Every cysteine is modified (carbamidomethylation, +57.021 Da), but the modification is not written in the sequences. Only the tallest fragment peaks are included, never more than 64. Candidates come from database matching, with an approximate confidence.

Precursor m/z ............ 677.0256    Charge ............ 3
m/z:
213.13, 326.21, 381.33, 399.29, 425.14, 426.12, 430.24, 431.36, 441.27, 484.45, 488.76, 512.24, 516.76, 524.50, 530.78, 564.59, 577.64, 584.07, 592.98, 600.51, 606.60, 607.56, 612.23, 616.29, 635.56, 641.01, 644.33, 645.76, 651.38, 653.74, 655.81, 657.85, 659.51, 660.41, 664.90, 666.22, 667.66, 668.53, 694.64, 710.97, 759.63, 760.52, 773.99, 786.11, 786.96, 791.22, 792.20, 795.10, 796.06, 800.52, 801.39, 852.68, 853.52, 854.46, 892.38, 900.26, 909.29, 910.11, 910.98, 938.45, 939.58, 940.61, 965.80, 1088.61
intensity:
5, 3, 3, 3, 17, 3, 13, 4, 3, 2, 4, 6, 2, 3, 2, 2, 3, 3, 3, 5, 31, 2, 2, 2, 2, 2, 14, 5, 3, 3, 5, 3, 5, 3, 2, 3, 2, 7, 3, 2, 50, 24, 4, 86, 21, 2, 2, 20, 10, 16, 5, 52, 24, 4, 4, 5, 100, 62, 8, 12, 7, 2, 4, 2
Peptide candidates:
  VLLDAPCSGTGVVSKDPSVK: high, 90%
Elemental formula: C87H149N23O30S; Calculated mass: 2028.0561 Da; Error: -0.6 ppm; Share of listed intensity explained: 57%; Backbone bonds with an ion: 8 of 19; Protein: SAM-dependent MTase RsmB/NOP-type domain-containing protein (CHLRE_06g273413v5, A0A2K3DNJ8); Organism: Chlamydomonas reinhardtii; Precursor neutral mass: 2028.055 Da
Fragment ions:
mz,ion
909.29,y18++
786.11,y16-H2O++
852.68,y17++
759.63,y15++
606.60,y18+++
795.10,y16++
800.52,b16++
644.33,y19+++
430.24,y4+
512.24,b5+
213.13,b2+
892.38,b18++
431.36,y4+ 13C
441.27,b4+
326.21,b3+
710.97,y14++

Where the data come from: The sample was taken from Chlamydomonas reinhardtii. Sample details: run type: fraction series; strain: UTEX 2337 (cell wall-less); material: whole cells; extract: nuclear extract (CelLytic PN kit); method: size exclusion fractionation (BioSep-SEC-s4000), Orbitrap Fusion; fraction: 27. Proteolysis was carried out with trypsin. Expect fragment mass errors of up to 0.5 m/z.